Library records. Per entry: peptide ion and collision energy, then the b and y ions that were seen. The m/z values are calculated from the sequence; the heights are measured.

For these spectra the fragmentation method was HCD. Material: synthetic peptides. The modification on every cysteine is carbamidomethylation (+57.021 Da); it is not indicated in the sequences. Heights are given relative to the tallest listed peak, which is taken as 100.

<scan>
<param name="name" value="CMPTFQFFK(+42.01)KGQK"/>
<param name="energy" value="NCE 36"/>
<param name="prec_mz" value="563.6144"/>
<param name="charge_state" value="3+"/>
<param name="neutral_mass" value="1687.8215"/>
<mzs>147.1128 292.0784 332.1928 460.2878 600.3322 630.3933 650.8561 699.3824 777.4617 924.5302 1052.5887 1199.6571</mzs>
<intensities>75.0 14.0 54.0 23.0 20.0 44.0 19.0 100.0 60.0 82.0 22.0 41.0</intensities>
<ion>"y1" "b2" "y3" "y4" "y9++" "y5" "y10++" "y11++" "y6" "y7" "y8" "y9"</ion>
</scan>

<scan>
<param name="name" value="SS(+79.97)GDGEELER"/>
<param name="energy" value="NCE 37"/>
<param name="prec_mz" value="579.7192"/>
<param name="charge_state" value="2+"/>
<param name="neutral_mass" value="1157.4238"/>
<mzs>175.1190 255.0377 304.1616 417.2456 546.2882 675.3308 732.3522 847.3792 904.4007</mzs>
<intensities>39.0 3.0 23.0 40.0 67.0 24.0 100.0 36.0 15.0</intensities>
<ion>"y1" "b2" "y2" "y3" "y4" "y5" "y6" "y7" "y8"</ion>
</scan>

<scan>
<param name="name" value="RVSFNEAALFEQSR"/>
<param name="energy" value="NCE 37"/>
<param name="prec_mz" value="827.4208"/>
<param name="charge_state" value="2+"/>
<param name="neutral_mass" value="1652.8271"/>
<mzs>175.1190 256.1768 262.1510 343.2088 390.2096 402.7036 438.2221 490.2773 494.7642 519.2521 604.3202 666.3206 733.3628 779.4046 804.3999 850.4418 875.4370 921.4789 988.5211 1050.5215 1135.5895 1164.5643 1264.6321 1311.6328 1392.6907 1398.6648 1479.7227 1497.7333</mzs>
<intensities>97.7 9.3 23.3 7.0 86.0 18.6 11.6 9.3 4.7 16.3 16.3 25.6 60.4 25.6 44.2 34.9 100.0 74.4 86.0 27.9 30.2 30.2 51.2 20.9 11.6 65.1 11.6 41.9</intensities>
<ion>"y1" "b2" "y2" "b3" "y3" "b7++" "b8++" "b4" "b9++" "y4" "b5" "y5" "b6" "y6" "b7" "y7" "b8" "y8" "b9" "y9" "b10" "y10" "b11" "y11" "b12" "y12" "b13" "y13"</ion>
</scan>

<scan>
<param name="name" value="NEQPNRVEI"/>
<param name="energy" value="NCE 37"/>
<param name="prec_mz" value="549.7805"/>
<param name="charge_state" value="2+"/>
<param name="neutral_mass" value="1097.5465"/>
<mzs>132.1019 244.0928 364.2085 372.1514 516.3140 630.3569 727.4097 739.3482 855.4683 967.4592 984.5109</mzs>
<intensities>5.0 21.0 3.0 9.0 4.0 5.0 100.0 4.0 16.0 2.0 1.0</intensities>
<ion>"y1" "b2" "y6++" "b3" "y4" "y5" "y6" "b6" "y7" "b8" "y8"</ion>
</scan>

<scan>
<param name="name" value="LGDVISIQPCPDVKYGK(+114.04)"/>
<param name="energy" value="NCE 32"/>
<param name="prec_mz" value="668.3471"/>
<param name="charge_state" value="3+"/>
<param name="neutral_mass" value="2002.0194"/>
<mzs>171.1128 261.1557 286.1397 318.1772 385.2082 460.7455 481.2405 498.2922 540.7607 585.3243 589.2872 609.3355 698.4083 708.4039 823.4308 826.4669 920.4836 1080.5143 1177.5670</mzs>
<intensities>6.0 8.0 50.0 10.0 31.0 10.0 14.0 10.0 8.0 14.0 22.0 25.0 2.0 27.0 8.0 4.0 100.0 8.0 60.0</intensities>
<ion>"b2" "y1" "b3" "y2" "b4" "y7++" "y3" "b5" "y8++" "b6" "y9++" "y4" "b7" "y5" "y6" "b8" "y7" "y8" "y9"</ion>
</scan>

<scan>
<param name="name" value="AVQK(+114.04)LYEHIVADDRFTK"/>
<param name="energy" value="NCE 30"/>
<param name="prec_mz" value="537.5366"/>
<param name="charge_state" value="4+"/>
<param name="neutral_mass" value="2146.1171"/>
<mzs>147.1128 171.1128 276.1686 299.1714 333.6821 391.1956 401.2156 426.7141 476.2484 498.5843 532.7904 536.2790 542.2827 551.3300 601.3198 616.9916 659.6778 665.8411 666.3569 692.7006 747.3728 781.3839 803.9149 852.4210 924.9838 951.4894 1064.5735</mzs>
<intensities>12.0 47.0 5.0 12.0 100.0 3.0 10.0 6.0 24.0 10.0 26.0 18.0 4.0 5.0 26.0 44.0 22.0 12.0 21.0 5.0 39.0 13.0 33.0 43.0 9.0 54.0 13.0</intensities>
<ion>"y1" "b2" "y4++" "b3" "y5++" "y6++" "y10+++" "y7++" "y8++" "y12+++" "y9++" "y13+++" "b8++" "y4" "y10++" "y14+++" "y15+++" "y11++" "y5" "y16+++" "y12++" "y6" "y13++" "y7" "y14++" "y8" "y9"</ion>
</scan>

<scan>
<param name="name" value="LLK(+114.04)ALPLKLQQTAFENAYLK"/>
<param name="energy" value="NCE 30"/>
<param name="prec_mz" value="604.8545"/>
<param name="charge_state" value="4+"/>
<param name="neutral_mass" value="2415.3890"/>
<mzs>147.1128 227.1754 235.1603 260.1969 270.6788 327.2209 375.7473 423.2602 432.2893 442.7292 454.2940 469.3133 487.9766 494.2973 511.6556 540.3504 552.8788 588.6612 608.3402 616.9081 653.4344 665.3860 680.9374 731.4612 737.3828 750.4872 766.9798 768.4423 777.4197 833.9618 840.5140 863.5713 882.4882 884.4512 955.4883 991.6663 997.5753 1056.5360 1104.7504 1184.5946 1232.8090 1312.6532 1425.7373</mzs>
<intensities>12.0 15.0 1.0 13.0 2.0 18.0 7.0 16.0 2.0 23.0 3.0 20.0 10.0 12.0 1.0 31.0 4.0 4.0 39.0 21.0 58.0 1.0 18.0 11.0 48.0 3.0 10.0 2.0 5.0 4.0 1.0 5.0 23.0 100.0 25.0 1.0 2.0 6.0 1.0 1.0 1.0 1.0 1.0</intensities>
<ion>"y1" "b2" "b3++" "y2" "b4++" "b5++" "b6++" "y3" "b7++" "y7++" "b11+++" "b3" "b12+++" "y4" "b13+++" "b4" "b9++" "y15+++" "y5" "b10++" "b5" "b17+++" "b11++" "b12++" "y6" "b6" "b13++" "y19+++" "y13++" "y14++" "b14++" "b7" "y15++" "y7" "y8" "b8" "b17++" "y9" "b9" "y10" "b10" "y11" "y12"</ion>
</scan>

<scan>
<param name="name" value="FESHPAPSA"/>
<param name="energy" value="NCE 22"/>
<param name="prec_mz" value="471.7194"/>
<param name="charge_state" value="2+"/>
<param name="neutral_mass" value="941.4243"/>
<mzs>177.0870 274.1397 277.1183 335.1532 345.1768 383.6796 427.1956 442.2296 501.2092 598.2620 666.3206 669.2991 766.3519 795.3632 853.3839</mzs>
<intensities>11.0 91.0 36.0 18.0 4.0 22.0 55.0 31.0 25.0 3.0 63.0 100.0 9.0 20.0 27.0</intensities>
<ion>"y2" "y3" "b2" "b6++" "y4" "b7++" "b8++" "y5" "b4" "b5" "y7" "b6" "b7" "y8" "b8"</ion>
</scan>

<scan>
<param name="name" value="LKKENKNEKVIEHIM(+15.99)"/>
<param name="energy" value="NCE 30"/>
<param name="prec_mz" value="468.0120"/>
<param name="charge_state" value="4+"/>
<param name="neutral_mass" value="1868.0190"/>
<mzs>166.0532 242.1863 279.1373 329.6651 371.2345 371.5523 379.1993 404.5751 416.1962 457.5747 492.7773 499.3239 530.9703 543.2872 545.2388 556.8248 564.7896 568.6649 585.9856 606.3589 628.8370 658.3229 685.8585 727.4223 750.3798 757.3913 795.9517</mzs>
<intensities>64.0 19.0 33.0 10.0 9.0 23.0 6.0 42.0 18.0 11.0 6.0 5.0 52.0 56.0 32.0 34.0 14.0 6.0 100.0 17.0 8.0 71.0 4.0 6.0 8.0 23.0 27.0</intensities>
<ion>"y1" "b2" "y2" "y5++" "b6++" "b9+++" "y6++" "b10+++" "y3" "y11+++" "b8++" "b4" "b13+++" "y13+++" "y4" "b9++" "y9++" "b14+++" "y14+++" "b10++" "y10++" "y5" "y11++" "b12++" "y12++" "y6" "b13++"</ion>
</scan>

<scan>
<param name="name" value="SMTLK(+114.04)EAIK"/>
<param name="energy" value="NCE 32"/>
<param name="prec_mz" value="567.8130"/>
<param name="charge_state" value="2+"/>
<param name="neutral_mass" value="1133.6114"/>
<mzs>147.1128 219.0798 260.1969 320.1275 331.2340 408.2529 433.2115 458.7767 460.2766 524.2970 675.3494 702.4145 815.4985 875.4291 916.5462 988.5132</mzs>
<intensities>25.0 29.0 8.0 18.0 9.0 5.0 1.0 15.0 21.0 2.0 3.0 56.0 40.0 5.0 100.0 3.0</intensities>
<ion>"y1" "b2" "y2" "b3" "y3" "y6++" "b4" "y7++" "y4" "y8++" "b5" "y5" "y6" "b7" "y7" "b8"</ion>
</scan>